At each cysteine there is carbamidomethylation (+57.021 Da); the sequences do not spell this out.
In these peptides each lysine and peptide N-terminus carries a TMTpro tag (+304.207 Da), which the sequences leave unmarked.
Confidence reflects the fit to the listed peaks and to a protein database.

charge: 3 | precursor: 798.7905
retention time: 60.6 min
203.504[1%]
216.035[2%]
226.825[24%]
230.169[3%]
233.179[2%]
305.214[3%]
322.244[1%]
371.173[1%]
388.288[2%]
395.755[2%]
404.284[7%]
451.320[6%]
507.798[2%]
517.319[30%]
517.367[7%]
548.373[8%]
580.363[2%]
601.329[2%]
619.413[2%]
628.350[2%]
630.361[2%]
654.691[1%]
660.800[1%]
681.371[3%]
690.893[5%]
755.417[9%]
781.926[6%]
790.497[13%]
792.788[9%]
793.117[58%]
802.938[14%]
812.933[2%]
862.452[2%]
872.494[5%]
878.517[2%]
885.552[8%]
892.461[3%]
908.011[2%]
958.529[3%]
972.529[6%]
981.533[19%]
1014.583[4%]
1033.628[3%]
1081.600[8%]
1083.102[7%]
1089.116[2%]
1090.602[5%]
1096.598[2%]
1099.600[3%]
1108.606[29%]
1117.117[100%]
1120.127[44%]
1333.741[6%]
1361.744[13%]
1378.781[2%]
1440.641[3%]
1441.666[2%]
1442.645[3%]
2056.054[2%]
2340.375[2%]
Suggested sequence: VLPRDEFAESRPLEK
Assignment confidence: near certain, 99%
PTMs: only the fixed ones
Formula: C95[13C]14H178N24[15N]4O31
Precursor mass error: -2.8 ppm
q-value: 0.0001
Residues whose order the peaks leave open: P3-R4, F7-E9, S10-R11, P12-L13
Peak labels:
- y1, 451.32
- y2, 580.36
- y4, 790.50
- y4(2+), 395.76
- y6, 1033.63
- y6(2+), 517.32
- y9(2+), 690.89
- y10(2+), 755.42
- y11(2+), 812.93
- b1, 404.28
- b2, 517.37
- b5, 885.55
- b6, 1014.58
- b6(2+), 507.80
- b9, 1361.74
- b9(2+), 681.37
- b11(2+), 802.94
- b13(2+), 908.01
- b14(2+), 972.53
- a9, 1333.74
- parent-H2O(3+), 792.79
- parent-NH3(3+), 793.12
- tag ion, 305.21

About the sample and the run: Proteins were digested with trypsin. Acquisition instrument: Orbitrap Fusion Lumos.